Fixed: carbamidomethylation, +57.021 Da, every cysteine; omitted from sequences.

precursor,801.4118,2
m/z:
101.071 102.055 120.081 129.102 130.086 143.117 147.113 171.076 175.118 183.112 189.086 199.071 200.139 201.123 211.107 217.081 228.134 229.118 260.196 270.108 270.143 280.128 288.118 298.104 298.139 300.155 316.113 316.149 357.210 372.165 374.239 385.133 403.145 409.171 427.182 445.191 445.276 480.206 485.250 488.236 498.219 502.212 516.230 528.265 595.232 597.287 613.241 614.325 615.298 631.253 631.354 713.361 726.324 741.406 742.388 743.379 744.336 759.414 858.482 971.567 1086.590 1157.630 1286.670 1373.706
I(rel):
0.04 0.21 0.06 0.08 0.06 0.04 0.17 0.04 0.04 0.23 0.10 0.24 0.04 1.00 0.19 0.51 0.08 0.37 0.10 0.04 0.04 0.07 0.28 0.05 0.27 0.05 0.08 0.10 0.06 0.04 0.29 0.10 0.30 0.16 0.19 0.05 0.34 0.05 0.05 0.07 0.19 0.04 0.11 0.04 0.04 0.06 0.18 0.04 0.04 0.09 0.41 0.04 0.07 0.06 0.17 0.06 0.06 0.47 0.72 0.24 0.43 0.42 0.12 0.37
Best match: EVSEADIVQWANLK [almost certain, 99%]
Modifications: none; Precursor error: -0.4 ppm; Matched intensity: 89%; Backbone bonds with an ion: 12 of 13; Residues whose order the peaks leave open: E1-V2
Peaks accounted for: 101.071: Q immonium; 102.055: a1; 129.102: y1-H2O; 130.086: y1-NH3; 147.113: y1; 189.086: internal SE-CO; 199.071: internal SE-H2O; 200.139: internal VQ-CO; 201.123: a2; 211.107: b2-H2O; 217.081: internal SE; 228.134: internal VQ; 229.118: b2; 260.196: y2; 270.108: internal SEA-H2O; 288.118: internal SEA; 298.104: internal EAD-H2O; 298.139: b3-H2O; 300.155: internal ADI; 316.113: internal EAD; 316.149: b3; 357.210: y3-NH3; 372.165: internal WAN; 374.239: y3; 403.145: internal SEAD; 427.182: b4-H2O; 445.191: b4; 445.276: y4; 485.250: internal VQWA; 488.236: a5; 498.219: b5-H2O; 516.230: b5; 613.241: b6-H2O; 614.325: y5-NH3; 631.253: b6; 631.354: y5; 726.324: b7-H2O; 742.388: y6-NH3; 744.336: b7; 759.414: y6; 858.482: y7; 971.567: y8; 1086.590: y9; 1157.630: y10; 1286.670: y11; 1373.706: y12

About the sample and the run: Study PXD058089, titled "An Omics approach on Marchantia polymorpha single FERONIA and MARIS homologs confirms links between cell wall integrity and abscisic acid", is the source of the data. The analysed material came from Marchantia polymorpha. The sample: run type: fraction series; material: thallus with rhizoids; pooled conditions: Tak-1, Tak-2, Mpfer-1, Mpmri-1; extract: strong cation exchange fractionation; fraction: SCX fraction 6. The digesting enzyme was trypsin. Instrument used: Q Exactive Plus. Fragmentation used: HCD.